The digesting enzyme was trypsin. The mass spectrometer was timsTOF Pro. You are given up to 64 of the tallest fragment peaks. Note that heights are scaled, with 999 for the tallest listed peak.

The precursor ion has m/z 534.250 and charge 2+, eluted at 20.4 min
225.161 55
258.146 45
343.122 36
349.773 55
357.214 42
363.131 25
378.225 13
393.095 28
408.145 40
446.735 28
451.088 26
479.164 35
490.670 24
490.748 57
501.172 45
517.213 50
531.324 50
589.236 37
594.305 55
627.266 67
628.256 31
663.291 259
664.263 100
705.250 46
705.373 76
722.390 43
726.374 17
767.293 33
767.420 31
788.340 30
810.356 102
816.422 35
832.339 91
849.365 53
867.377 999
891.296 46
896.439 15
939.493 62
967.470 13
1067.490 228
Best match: SIGFENSEGK
Match confidence: 90%
Chemical formula: C45H70N12O18
Monoisotopic mass: 1066.4931 Da
Share of listed intensity explained: 47%
Cleavages seen: 3 of 9
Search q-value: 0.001
Stretches of unproven order: S1-I2, E5-K10
Annotated peaks: 663.291: y6, 810.356: y7, 867.377: y8, 258.146: b3, 849.365: y8-18